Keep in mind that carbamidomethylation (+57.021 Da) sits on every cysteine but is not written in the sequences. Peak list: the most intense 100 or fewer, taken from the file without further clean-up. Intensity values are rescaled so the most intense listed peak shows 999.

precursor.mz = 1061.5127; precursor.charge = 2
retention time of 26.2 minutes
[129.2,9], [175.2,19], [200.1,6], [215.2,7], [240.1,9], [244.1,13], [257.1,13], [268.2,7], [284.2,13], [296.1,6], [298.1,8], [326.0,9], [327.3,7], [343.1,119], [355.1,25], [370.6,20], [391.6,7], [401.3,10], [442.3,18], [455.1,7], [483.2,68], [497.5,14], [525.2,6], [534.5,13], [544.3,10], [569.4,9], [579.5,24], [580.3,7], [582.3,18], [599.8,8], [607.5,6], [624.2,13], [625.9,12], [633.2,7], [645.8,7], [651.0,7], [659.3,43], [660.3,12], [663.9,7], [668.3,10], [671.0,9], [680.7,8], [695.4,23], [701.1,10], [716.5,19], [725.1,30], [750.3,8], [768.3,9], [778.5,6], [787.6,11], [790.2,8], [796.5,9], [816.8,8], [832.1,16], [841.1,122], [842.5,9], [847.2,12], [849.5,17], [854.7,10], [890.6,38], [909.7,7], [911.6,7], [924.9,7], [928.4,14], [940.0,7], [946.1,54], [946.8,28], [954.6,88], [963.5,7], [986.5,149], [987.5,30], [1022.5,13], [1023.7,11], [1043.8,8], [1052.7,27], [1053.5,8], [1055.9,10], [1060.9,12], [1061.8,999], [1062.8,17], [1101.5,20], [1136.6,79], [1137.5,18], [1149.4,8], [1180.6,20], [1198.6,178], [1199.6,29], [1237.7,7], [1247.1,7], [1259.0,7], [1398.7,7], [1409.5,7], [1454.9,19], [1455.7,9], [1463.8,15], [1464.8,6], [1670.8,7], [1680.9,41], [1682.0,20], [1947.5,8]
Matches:
  VDQVPEGAKPN[Deamidated]GAAQPAGSGDR - confident, 98%
Modifications: deamidation on N11
Molecular formula: C87H140N28O34
Calculated monoisotopic mass: 2121.0087 Da
Explained intensity: 40%
Backbone bonds with an ion: 10 of 21
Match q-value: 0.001
Measured neutral mass: 2121.011 Da
Assigned peaks: {"175.2": "y1", "659.3": "y7", "986.5": "y11", "1101.5": "y12", "1198.6": "y13", "599.8": "y13^2", "663.9": "y14^2", "1454.9": "y16", "1680.9": "y18", "841.1": "y18^2", "890.6": "y19^2", "954.6": "y20^2", "215.2": "b2", "343.1": "b3", "442.3": "b4", "668.3": "b6", "1136.6": "b11", "1463.8": "b15", "544.3": "y6-H2O", "1180.6": "y13-H2O", "832.1": "y18-H2O^2", "778.5": "b8-H2O", "1670.8": "b18-H2O", "768.3": "a8", "1052.7": "prec-H2O^2", "660.3": "y7 isotope", "987.5": "y11 isotope", "1137.5": "b11 isotope", "1199.6": "y13 isotope", "1455.7": "y16 isotope", "1464.8": "b15 isotope", "1682.0": "y18 isotope"}

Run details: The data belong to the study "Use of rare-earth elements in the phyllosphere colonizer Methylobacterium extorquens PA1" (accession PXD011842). organism=Methylorubrum extorquens PA1. Conditions of this sample: strain: PA1; material: bacterial cells; setting: in planta (Arabidopsis thaliana phyllosphere). The digest was prepared with trypsin. The spectra come from Orbitrap Fusion, and fragmentation was by HCD. Fragment masses are of low resolution, good to about 0.5 m/z.